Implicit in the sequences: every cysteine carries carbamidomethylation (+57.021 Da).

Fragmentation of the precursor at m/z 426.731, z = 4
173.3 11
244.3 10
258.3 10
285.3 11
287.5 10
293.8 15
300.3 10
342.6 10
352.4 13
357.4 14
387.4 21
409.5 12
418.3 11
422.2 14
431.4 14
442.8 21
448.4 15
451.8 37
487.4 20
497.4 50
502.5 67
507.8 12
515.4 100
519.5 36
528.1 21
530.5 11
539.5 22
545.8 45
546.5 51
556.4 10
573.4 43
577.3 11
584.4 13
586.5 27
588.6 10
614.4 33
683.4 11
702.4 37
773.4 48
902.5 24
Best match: SRLASVSTEAEAAQRK
Match confidence: 99%
PTMs: none | Explained intensity: 65% | Bond coverage: 9 of 15 | Protein's organism: Pogona vitticeps | Observed mass: 1702.895 Da
Ions assigned: 515.4 is b5, 502.5 is y4 or y9^2, 497.4 is b5-H2O, 773.4 is y7, 545.8 is y10^2, 573.4 is y5, 702.4 is y6, 451.8 is y8^2, 614.4 is b6, 586.5 is a6 or y11-H2O^2, 902.5 is y8, 387.4 is y7^2, 431.4 is y3, 357.4 is b3, 683.4 is b7-H2O, 285.3 is y2-H2O, 244.3 is b2, 287.5 is y5^2, 556.4 is y5-NH3, 258.3 is b5^2

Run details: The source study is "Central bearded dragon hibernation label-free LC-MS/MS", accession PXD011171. organism=Pogona vitticeps. The digest was prepared with trypsin. The data come from Orbitrap Fusion Lumos. Low-resolution MS/MS; allow 0.5 m/z on fragment masses.